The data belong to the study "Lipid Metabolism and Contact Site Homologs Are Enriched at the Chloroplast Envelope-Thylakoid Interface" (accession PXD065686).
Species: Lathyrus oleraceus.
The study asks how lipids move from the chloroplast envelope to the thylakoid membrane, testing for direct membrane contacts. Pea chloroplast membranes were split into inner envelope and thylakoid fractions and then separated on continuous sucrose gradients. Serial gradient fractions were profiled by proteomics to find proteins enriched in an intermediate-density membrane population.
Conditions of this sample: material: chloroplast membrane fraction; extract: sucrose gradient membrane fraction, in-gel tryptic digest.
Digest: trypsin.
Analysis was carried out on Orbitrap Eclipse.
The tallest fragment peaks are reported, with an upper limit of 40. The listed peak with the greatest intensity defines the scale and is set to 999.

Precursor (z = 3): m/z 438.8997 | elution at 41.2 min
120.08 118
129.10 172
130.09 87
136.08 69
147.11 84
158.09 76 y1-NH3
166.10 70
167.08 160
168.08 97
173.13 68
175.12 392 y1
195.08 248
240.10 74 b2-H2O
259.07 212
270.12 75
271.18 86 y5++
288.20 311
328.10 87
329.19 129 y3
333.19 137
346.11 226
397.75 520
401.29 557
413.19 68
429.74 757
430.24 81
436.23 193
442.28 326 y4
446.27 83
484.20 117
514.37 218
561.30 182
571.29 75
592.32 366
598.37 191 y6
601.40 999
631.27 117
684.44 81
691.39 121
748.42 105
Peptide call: EQVAAAM(ox)GVLGPR [90%]
Elemental formula: C55H95N17O18S | Mass error: +0.8 ppm | Explained intensity: 16% | Backbone bonds with an ion: 5 of 12 | Species: Pisum sativum | Order not shown by the fragments: E1-M7, G11-P12